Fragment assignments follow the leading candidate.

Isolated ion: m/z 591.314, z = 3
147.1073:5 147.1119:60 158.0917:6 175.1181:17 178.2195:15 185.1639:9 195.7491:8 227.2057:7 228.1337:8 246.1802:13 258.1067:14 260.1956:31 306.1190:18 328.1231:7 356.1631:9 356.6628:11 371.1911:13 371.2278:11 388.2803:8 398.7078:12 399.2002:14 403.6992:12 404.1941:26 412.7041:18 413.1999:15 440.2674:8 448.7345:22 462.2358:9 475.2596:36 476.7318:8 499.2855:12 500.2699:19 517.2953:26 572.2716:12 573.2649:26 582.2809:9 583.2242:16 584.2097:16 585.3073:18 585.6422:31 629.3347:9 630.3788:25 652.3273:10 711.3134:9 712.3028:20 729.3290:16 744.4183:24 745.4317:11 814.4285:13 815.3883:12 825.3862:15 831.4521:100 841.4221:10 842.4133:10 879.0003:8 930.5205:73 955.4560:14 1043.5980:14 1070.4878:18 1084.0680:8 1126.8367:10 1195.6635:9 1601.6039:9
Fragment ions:
147.1119  y1+
260.1956  y2+
517.2953  y4+
630.3788  y5+
744.4183  y6+
831.4521  y7+
930.5205  y8+
1043.5980  y9+
729.3290  b6+
842.4133  b7+
371.2278  y3-H2O+
499.2855  y4-H2O+
500.2699  y4-NH3+
814.4285  y7-NH3+
306.1190  b3-NH3+
583.2242  b5-H2O+
584.2097  b5-NH3+
711.3134  b6-H2O+
712.3028  b6-NH3+
356.1631  b6-H2O++
825.3862  b7-NH3+
412.7041  b7-H2O++
413.1999  b7-NH3++
462.2358  b8-H2O++
158.0917  a2+
585.3073  prec-H2O+++
585.6422  prec-NH3+++
228.1337  int NI
258.1067  int QE
371.1911  int IQE
Putative peptide: QGHYDKIVSNIQEIK
Certainty: 0.99
Theoretical neutral mass: 1770.9264 Da; Share of listed intensity explained: 62%; Source protein: Glutamine--fructose-6-phosphate aminotransferase [isomerizing] (glmS, A5FLQ7); Position in protein: 531-545; Organism: Flavobacterium johnsoniae; Neutral mass: 1770.920 Da

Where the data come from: Biological source: Flavobacterium johnsoniae UW101. Recorded for this sample: strain: UW101; extract: SDS-PAGE gel bands, trypsin digest. The peptides result from digestion with trypsin. The instrument was Orbitrap Fusion Lumos.